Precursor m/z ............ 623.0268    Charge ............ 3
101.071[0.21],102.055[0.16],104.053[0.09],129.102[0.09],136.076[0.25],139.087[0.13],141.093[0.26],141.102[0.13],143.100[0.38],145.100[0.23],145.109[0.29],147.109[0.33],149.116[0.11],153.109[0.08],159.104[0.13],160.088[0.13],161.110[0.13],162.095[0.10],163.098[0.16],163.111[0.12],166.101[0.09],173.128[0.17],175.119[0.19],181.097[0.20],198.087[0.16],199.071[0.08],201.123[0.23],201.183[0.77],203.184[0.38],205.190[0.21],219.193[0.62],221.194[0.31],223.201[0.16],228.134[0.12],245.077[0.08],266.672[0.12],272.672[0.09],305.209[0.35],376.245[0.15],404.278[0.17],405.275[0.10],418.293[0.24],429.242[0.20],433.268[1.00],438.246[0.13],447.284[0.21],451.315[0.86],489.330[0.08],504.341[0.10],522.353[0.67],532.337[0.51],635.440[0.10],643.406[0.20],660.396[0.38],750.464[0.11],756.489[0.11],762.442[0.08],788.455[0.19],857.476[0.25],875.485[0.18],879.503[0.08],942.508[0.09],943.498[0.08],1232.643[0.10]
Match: (+304.21)-QVQQSIEDIAK(+304.21)
Assignment confidence: near certain
Mods: an iTRAQ 8-plex tag on the N-terminus and an iTRAQ 8-plex tag on K11 | Calculated mass: 1866.0672 Da | Explained intensity: 38% | Bonds covered: 10 of 10 | Protein match: peptidylprolyl isomerase (MAE_13090, B0JTU3) | Taxon: Microcystis aeruginosa | Measured neutral mass: 1866.059 Da
Peak annotations:
  101.07 immonium Q
  102.06 immonium E
  305.21 whole tag
  405.28 a1
  433.27 b1
  451.32 y1
  504.34 a2
  522.35 y2
  532.34 b2
  635.44 y3
  660.40 b3
  750.46 y4
  788.46 b4
  857.48 b5-18
  875.49 b5
  879.50 y5
  1232.64 b8

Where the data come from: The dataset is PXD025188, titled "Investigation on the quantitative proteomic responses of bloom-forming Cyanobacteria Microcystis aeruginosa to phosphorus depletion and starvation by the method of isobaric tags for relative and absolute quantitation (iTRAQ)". Biological source: Microcystis aeruginosa. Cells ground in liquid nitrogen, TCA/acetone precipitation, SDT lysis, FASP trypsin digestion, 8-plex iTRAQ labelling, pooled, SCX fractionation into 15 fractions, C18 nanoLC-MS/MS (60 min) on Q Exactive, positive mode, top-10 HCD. Recorded for this sample: strain: FACHB-905; material: cells; medium: BG-11 with varied phosphorus; time: 7 days; mixed conditions: phosphorus 5.4 mg/L (2 replicates), 0.054 mg/L (3 replicates), 0 mg/L (3 replicates); fraction: SCX fraction 6. Digestion was done with trypsin. Recorded with HCD fragmentation (instrument: Q Exactive HF).